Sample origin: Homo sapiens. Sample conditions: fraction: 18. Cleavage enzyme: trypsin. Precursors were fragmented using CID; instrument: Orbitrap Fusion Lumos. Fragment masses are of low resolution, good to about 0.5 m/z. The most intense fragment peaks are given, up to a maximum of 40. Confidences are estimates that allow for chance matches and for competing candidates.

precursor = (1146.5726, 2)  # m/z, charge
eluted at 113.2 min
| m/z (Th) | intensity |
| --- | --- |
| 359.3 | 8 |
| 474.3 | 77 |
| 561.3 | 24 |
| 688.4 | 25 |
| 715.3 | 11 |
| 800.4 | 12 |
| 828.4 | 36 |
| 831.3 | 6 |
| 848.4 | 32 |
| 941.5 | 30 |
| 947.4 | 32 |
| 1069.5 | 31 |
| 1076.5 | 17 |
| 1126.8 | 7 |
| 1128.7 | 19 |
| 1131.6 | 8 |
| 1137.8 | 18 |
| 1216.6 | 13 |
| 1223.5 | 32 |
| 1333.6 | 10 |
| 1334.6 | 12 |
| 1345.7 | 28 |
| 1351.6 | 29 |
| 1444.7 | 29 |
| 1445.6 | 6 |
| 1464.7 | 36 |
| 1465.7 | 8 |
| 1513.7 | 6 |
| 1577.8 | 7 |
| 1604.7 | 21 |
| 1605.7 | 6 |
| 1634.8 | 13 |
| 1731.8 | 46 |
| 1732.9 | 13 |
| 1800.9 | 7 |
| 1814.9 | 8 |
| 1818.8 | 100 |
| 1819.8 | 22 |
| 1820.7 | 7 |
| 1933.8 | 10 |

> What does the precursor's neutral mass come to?
2291.131 Da, from (m/z − 1.00728) × 2.

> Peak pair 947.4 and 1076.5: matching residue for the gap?
The match is glutamate (E): gap 129.1, residue mass 129.0.

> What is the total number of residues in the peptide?
The peptide is 18 residues long.

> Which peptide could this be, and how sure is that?
[TMT6plex]-EDSPGLLQFEVC[Carbamidomethyl]PLSESR
Match confidence: secure
Lower-ranked matches: none found

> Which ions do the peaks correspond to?
359.3 b1, 474.3 b2, 561.3 b3, 688.4 y6, 715.3 b5, 800.4 a6, 828.4 b6, 831.3 y7-NH3, 848.4 y7, 941.5 b7, 947.4 y8, 1069.5 b8, 1076.5 y9, 1137.8 p-H2O++, 1216.6 b9, 1223.5 y10, 1333.6 y11-H2O, 1334.6 y11-NH3, 1345.7 b10, 1351.6 y11, 1444.7 b11, 1445.6 b11 iso1, 1464.7 y12, 1465.7 y12 iso1, 1577.8 y13, 1604.7 b12, 1605.7 b12 iso1, 1634.8 y14, 1731.8 y15, 1732.9 y15 iso1, 1800.9 y16-H2O, 1814.9 b14, 1818.8 y16, 1819.8 y16 iso1, 1933.8 y17